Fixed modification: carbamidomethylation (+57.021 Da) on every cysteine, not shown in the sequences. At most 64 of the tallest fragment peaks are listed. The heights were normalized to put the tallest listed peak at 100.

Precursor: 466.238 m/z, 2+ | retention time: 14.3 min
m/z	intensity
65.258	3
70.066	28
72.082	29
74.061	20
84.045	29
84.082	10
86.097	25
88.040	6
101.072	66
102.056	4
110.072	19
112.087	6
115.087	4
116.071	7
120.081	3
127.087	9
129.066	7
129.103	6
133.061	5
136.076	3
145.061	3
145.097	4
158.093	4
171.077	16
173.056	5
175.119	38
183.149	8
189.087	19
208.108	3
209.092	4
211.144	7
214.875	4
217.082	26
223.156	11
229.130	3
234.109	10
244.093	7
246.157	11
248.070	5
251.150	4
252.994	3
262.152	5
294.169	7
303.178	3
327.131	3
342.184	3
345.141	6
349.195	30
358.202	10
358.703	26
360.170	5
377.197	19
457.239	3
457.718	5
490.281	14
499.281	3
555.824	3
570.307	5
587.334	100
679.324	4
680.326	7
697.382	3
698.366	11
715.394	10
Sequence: TDQPIMAR
Probability: 0.99
Competing matches: none
Elemental formula: C38H66N12O13S; Calculated mass: 930.4593 Da; Bond coverage: 6 of 7; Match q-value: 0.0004; Source protein: AmmeMemoRadiSam system protein B (NITINOP_2842, A0A0S4KZ04); Precursor neutral mass: 930.461 Da
Peaks accounted for:
| m/z | ion |
|---|---|
| 175.119 | y1 |
| 246.157 | y2 |
| 377.197 | y3 |
| 490.281 | y4 |
| 587.334 | y5 |
| 294.169 | y5++ |
| 715.394 | y6 |
| 358.202 | y6++ |
| 217.082 | b2 |
| 345.141 | b3 |
| 158.093 | y1-NH3 |
| 229.130 | y2-NH3 |
| 360.170 | y3-NH3 |
| 570.307 | y5-NH3 |
| 698.366 | y6-NH3 |
| 327.131 | b3-H2O |
| 74.061 | a1 |
| 189.087 | a2 |
| 183.149 | int. PI-CO |
| 211.144 | int. PI |
| 244.093 | int. DQ |
| 342.184 | int. PIM |
| 70.066 | Imm-P |
| 84.045 | Imm-Q-NH3 |
| 86.097 | Imm-L/I |
| 88.040 | Imm-D |
| 101.072 | Imm-Q |
| 112.087 | Imm-R-NH3 |

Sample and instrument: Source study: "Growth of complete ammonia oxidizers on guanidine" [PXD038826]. The specimen is from Candidatus Nitrospira inopinata. The digestion used trypsin. Fragmentation was carried out by HCD, with Q Exactive HF as the instrument.